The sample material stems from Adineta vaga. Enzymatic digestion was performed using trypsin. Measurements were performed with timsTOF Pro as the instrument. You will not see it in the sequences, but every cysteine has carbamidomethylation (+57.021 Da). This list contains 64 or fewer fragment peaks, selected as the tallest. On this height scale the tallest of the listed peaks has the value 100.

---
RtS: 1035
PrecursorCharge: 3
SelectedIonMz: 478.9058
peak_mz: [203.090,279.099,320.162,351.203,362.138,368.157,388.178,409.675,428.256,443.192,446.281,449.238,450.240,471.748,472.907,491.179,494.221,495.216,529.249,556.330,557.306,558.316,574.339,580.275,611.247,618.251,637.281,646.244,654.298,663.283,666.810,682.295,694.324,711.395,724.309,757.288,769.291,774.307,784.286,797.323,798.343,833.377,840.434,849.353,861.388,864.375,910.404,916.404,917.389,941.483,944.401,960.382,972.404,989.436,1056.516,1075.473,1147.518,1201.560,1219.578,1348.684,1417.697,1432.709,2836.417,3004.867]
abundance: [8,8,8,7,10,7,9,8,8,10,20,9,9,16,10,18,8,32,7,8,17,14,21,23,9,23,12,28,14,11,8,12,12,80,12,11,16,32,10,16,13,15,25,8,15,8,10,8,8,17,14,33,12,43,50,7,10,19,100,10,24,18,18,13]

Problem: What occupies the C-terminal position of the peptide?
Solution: Lysine, K.

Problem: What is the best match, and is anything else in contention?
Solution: SKYDTEHQWIK
Probability correct: 0.99

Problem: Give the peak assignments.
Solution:
ion	m/z
y9	1219.578
y5	711.395
y8	1056.516
b8	989.436
b8²⁺	495.216
y6	840.434
y4	574.339
y3	446.281
y9-H2O	1201.560
y7	941.483
y4-NH3	557.306
b7	861.388
a7	833.377
b6	724.309
b8-NH3	972.404
precursor-H2O³⁺	472.907
int(YD)	279.099
b4	494.221
a3	351.203
int(TEH)	368.157

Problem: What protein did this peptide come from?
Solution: Ig-like domain-containing protein (EDS130_LOCUS40038, A0A815Q749, Adineta ricciae), residues 1464 to 1474 (other genes whose proteins hold it: 2).

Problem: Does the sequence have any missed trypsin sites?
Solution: Missed after K2; count 1.

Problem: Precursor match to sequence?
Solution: Since the calculated m/z is 478.9053, the error works out to +1.1 ppm.